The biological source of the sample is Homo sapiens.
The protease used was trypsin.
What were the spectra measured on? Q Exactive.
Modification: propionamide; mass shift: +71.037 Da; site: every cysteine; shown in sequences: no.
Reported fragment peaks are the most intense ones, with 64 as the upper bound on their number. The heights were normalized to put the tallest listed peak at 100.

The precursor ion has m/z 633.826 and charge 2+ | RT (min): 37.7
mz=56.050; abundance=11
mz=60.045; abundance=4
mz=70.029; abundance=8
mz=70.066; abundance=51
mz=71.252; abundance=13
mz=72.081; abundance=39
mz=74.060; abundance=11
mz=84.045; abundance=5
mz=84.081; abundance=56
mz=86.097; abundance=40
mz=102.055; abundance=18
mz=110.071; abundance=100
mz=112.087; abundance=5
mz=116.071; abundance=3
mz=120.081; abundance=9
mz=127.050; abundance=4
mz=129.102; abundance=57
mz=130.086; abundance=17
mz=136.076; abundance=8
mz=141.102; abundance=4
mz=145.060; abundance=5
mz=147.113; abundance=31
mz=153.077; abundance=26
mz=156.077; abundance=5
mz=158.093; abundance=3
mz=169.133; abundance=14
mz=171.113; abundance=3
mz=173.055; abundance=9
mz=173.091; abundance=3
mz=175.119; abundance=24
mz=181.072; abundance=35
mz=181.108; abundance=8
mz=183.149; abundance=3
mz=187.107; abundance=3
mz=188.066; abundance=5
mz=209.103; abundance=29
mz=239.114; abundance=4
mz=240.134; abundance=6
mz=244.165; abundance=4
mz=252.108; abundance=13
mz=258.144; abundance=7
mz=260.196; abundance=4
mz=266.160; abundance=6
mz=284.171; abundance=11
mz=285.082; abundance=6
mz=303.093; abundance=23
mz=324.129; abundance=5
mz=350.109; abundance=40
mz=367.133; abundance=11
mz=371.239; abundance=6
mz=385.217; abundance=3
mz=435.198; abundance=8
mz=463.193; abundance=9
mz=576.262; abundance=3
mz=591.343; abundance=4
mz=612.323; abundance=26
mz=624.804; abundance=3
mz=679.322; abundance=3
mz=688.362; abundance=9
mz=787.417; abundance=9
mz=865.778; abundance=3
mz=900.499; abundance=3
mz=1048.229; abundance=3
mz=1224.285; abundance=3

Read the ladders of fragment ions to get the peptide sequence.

Converting the precursor at m/z 633.826 (2+) to neutral mass gives 1265.637 Da.

y ions read from the C-terminal end; the starting point is water plus a proton (19.018):
y1 147.113: +128.095 = K
y2 284.171: +137.058 = H
y3 385.217: +101.046 = T
y? 688.362: +303.145 = maybe M(+15.99) + R; order not shown
y? 787.417: +99.055 = V
y? 900.499: +113.082 = L/I
Step from the last y ion to MH+: 366.15 = a gap, not read here

b series, read from the N-terminus, beginning at a proton (1.007):
b1 181.072: +180.065 = H with the terminal +43.01
b2 252.108: +71.036 = A
b3 367.133: +115.025 = D

Putting the steps together: (+43.01)-HADLV[303.145]THK. This is not a full sequence. I and L are not distinguished.

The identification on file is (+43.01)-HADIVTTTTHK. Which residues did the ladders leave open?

Gap 303.145 -> TTT (303.143)
The whole peptide comes to 1265.636 Da, against 1265.637 measured.

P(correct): 90%
Fragment matches: 72.08 [immonium V], 74.06 [immonium T], 84.08 [immonium K-NH3], 86.10 [immonium L/I], 110.07 [immonium H], 129.10 [y1-H2O], 130.09 [y1-NH3], 147.11 [y1], 153.08 [a1], 181.07 [b1], 252.11 [b2], 266.16 [y2-H2O], 284.17 [y2], 367.13 [b3], 385.22 [y3], 688.36 [y6], 787.42 [y7], 900.50 [y8]